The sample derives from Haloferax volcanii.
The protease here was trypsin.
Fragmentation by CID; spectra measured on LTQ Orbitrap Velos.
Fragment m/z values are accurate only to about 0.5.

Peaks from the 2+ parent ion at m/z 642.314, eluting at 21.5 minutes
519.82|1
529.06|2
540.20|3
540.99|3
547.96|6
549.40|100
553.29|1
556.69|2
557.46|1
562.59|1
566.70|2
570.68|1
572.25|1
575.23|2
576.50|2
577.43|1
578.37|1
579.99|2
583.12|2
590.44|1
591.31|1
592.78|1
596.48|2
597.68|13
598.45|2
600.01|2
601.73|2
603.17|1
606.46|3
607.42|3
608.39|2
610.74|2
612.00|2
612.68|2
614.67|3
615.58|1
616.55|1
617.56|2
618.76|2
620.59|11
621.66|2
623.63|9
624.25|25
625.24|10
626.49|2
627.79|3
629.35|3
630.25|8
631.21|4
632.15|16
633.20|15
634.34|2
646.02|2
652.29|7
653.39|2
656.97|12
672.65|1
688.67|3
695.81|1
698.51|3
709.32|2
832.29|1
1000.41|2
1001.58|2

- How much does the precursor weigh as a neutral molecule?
  The value is 1282.613 Da, the product of (m/z − 1.00728) and 2.

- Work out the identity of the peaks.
  549.40 (y11++), 575.23 (y5), 597.68 (y12-H2O++), 624.25 (a7), 632.15 (y6), 652.29 (b7), 653.39 (b7 M+1), 709.32 (b8), 1000.41 (y10)

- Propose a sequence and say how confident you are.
  1) ADPPATVGPSTDR 99%

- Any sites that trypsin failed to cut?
  The peptide contains none.

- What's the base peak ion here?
  For m/z 549.40, the assignment is y11++: the last 11 residues (PPATVGPSTDR), charge 2+.

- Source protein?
  Class I SAM-dependent methyltransferase (JK351_16785, A0A8T5D5U9), residues 133 to 145; number of other genes with the same peptide: 1.

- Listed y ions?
  y5, y6, y10 and y11.